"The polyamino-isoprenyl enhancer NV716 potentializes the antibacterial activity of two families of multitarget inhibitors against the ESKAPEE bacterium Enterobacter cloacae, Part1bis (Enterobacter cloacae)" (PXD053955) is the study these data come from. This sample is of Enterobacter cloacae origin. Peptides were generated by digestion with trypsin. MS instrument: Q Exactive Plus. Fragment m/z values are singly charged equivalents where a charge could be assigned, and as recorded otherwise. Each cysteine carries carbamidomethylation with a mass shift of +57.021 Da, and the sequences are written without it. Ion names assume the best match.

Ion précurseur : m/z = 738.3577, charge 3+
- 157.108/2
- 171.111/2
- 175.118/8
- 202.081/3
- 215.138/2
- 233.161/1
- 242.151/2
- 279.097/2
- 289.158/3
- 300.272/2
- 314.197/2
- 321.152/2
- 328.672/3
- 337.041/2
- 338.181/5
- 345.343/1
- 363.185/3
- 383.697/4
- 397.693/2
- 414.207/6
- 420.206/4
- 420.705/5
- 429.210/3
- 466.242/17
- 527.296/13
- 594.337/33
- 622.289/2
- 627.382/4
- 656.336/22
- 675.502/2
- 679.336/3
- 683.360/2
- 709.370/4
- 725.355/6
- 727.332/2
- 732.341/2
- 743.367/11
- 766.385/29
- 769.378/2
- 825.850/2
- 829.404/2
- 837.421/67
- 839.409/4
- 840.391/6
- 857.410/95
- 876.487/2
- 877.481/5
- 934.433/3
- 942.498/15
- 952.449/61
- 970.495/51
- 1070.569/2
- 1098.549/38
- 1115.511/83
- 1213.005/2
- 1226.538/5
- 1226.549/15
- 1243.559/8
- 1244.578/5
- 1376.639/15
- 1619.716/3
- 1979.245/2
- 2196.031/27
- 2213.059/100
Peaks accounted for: 175.118 [y1], 338.181 [y2], 466.242 [y4], 594.337 [y5], 709.370 [y6], 766.385 [y7], 383.697 [y7(2+)], 837.421 [y8], 952.449 [y9], 1115.511 [y10], 1243.559 [y11], 622.289 [y11(2+)], 414.207 [b3], 527.296 [b4], 656.336 [b5], 328.672 [b5(2+)], 743.367 [b6], 857.410 [b7], 429.210 [b7(2+)], 970.495 [b8], 1098.549 [b9], 1376.639 [b11], 1619.716 [b14], 157.108 [y1-H2O], 321.152 [y2-NH3], 289.158 [y5-NH3(2+)], 934.433 [y9-H2O], 1226.549 [y11-NH3], 727.332 [y13-NH3(2+)], 725.355 [b6-H2O], 363.185 [b6-H2O(2+)], 839.409 [b7-H2O], 840.391 [b7-NH3], 420.206 [b7-H2O(2+)], 1244.578 [b10-NH3], 942.498 [a8], 2213.059 [prec], 202.081 [internal SN], 242.151 [internal LQ], 279.097 [internal YD]
Candidate peptides:
1. RQEIESNLQYDAGDKGAYR | very strong
Mods: none
Mass error: +0.2 ppm
Intensity explained: 90%
Bonds covered: 15 of 18
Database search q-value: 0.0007
Neutral mass: 2212.051 Da
Order taken from the database: R1-E3, G16-A17